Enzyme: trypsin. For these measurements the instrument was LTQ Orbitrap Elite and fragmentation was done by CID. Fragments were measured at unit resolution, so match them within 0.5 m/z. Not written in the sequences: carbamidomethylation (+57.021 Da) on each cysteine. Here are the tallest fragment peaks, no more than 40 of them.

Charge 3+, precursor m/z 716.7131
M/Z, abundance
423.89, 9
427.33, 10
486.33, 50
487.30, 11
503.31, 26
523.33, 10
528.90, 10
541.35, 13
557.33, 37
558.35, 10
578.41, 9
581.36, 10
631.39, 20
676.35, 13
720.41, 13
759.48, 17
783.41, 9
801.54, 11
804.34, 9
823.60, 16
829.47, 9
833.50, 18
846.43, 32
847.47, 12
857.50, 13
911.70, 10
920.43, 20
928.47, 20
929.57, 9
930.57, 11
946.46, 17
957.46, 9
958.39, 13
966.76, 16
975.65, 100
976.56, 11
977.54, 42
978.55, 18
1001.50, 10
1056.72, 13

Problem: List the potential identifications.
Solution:
1) VVGATIFLEGSVESQQDLQK [secure]

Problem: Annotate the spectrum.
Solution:
y_7^2+ 423.89
y_4-NH3 486.33
y_4-NH3 13C 487.30
y_4 503.31
b_6-H2O 523.33
b_6 541.35
b_12-H2O^2+ 578.41
y_10^2+ 581.36
y_5 631.39
y_6 759.48
b_8 801.54
b_16^2+ 823.60
y_7-NH3 829.47
y_7 846.43
y_7 13C 847.47
y_16^2+ 911.70
b_18-H2O^2+ 928.47
b_9 930.57
y_8-H2O 957.46
y_18^2+ or y_8 975.65
b_19^2+ 1001.50

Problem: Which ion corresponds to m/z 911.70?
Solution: The peak at m/z 911.70 belongs to y_16^2+, i.e. the last 16 residues (TIFLEGSVESQQDLQK), charge 2+.

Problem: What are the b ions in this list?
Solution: b6, b8, b9, b16 and b19.